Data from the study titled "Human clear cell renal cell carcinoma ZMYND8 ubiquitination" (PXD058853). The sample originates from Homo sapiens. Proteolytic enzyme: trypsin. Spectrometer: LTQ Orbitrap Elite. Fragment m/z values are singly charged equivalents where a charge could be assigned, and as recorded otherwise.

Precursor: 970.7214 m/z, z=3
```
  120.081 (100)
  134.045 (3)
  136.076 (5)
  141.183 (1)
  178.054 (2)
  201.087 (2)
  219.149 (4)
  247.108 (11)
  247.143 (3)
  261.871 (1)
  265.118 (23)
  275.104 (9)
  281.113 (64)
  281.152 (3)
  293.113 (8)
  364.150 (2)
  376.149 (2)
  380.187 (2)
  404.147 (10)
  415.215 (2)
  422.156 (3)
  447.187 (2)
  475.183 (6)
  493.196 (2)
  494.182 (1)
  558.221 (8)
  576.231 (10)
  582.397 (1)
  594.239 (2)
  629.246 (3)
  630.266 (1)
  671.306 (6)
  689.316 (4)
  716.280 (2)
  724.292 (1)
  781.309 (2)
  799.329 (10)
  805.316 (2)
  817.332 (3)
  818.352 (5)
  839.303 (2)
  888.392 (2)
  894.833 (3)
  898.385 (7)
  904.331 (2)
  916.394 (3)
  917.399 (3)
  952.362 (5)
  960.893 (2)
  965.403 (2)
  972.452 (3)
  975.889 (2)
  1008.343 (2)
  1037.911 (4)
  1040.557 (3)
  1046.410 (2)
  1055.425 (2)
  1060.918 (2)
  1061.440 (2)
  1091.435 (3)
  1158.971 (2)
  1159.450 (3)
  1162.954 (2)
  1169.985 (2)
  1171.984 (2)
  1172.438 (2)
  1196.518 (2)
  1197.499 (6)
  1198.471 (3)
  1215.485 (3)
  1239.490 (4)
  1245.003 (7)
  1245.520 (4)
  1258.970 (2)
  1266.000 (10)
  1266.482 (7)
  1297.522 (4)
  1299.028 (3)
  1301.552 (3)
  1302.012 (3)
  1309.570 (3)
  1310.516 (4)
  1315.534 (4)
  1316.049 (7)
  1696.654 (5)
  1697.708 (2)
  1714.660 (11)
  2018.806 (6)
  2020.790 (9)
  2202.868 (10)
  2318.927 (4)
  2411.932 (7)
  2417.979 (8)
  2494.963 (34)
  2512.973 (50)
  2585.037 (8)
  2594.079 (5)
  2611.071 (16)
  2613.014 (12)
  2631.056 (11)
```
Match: EYEATLEEC(cam)C(cam)AKDDPHAC(cam)YSTVFD
Probability: 90%
PTMs: carbamidomethylation on C9, carbamidomethylation on C10 and carbamidomethylation on C18
Precursor mass error: -1.5 ppm
Backbone bonds with an ion: 11 of 23
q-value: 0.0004
Organism: Bos taurus
Neutral mass: 2909.142 Da
Peptide ends: one end was not made by the enzyme
Ion assignments:
120.081	immonium F
134.045	y1
136.076	immonium Y
201.087	internal EA
265.118	a2
275.104	b2-H2O
281.113	y2
293.113	b2
364.150	internal YEA
380.187	y3
404.147	b3-H2O
422.156	b3
475.183	b4-H2O
493.196	b4
576.231	b5-H2O
594.239	b5
689.316	b6-H2O
818.352	b7-H2O
965.403	b8
1037.911	y17 2+
1158.971	y19 2+
1162.954	b19-H2O 2+
1196.518	y10
1215.485	b20 2+
1245.003	y21 2+
1266.000	b21 2+
1315.534	b22 2+
1696.654	b14-H2O
1714.660	b14
2411.932	b20-H2O
2417.979	y20
2512.973	b21-H2O
2613.014	b22-NH3